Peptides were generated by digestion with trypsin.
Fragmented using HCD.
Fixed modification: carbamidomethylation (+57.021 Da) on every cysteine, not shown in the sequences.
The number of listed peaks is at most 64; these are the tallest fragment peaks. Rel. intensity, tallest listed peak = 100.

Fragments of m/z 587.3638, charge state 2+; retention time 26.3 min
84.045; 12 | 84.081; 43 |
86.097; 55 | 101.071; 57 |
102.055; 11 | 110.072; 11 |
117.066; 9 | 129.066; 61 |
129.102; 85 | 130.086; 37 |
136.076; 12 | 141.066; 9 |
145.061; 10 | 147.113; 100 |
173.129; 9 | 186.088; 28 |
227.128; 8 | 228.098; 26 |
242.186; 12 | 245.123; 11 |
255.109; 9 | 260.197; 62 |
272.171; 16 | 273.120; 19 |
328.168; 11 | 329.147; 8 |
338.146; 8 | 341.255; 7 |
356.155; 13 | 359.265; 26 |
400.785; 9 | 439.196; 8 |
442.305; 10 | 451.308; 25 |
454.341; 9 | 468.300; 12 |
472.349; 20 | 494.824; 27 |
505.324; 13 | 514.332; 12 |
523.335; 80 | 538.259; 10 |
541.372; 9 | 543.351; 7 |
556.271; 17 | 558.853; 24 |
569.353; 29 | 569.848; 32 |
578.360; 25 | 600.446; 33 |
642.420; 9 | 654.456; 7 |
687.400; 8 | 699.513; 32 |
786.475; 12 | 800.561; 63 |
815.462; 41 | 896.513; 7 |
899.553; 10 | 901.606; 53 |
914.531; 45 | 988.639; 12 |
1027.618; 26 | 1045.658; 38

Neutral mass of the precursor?
M = (m/z − 1.00728) × 2 = 1172.713 Da.

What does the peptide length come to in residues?
The peptide has 12 residues.

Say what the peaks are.
y(1) at 147.11, y(2) at 260.20, y(3) at 359.27, y(4) at 472.35, y(5) at 600.45, y(6) at 699.51, y(7) at 800.56, y(7)^2+ at 400.79, y(8) at 901.61, y(8)^2+ at 451.31, y(9) at 988.64, y(9)^2+ at 494.82, y(10) at 1045.66, y(10)^2+ at 523.34, y(11)^2+ at 558.85, b(2) at 129.07, b(3) at 186.09, b(4) at 273.12, b(9) at 815.46, b(10) at 914.53, b(11) at 1027.62, y(1)-H2O at 129.10, y(1)-NH3 at 130.09, y(2)-H2O at 242.19, y(3)-H2O at 341.26, y(4)-H2O at 454.34, y(8)-H2O^2+ at 442.31, y(10)-H2O^2+ at 514.33, b(4)-H2O at 255.11, b(5)-H2O at 356.16, b(7)-H2O at 556.27, b(10)-H2O at 896.51, a(2) at 101.07, a(4) at 245.12, precursor-H2O^2+ at 578.36, int GS-CO at 117.07, int GS at 145.06, imm. K-NH3 at 84.08, imm. L/I at 86.10

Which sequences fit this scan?
GAGSTTVKIVLK
Confidence in the match: 99%

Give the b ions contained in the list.
b2, b3, b4, b9, b10 and b11.

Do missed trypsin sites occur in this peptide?
1 left uncut: after K8.

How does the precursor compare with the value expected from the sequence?
Since the calculated m/z is 587.3637, the error works out to +0.1 ppm.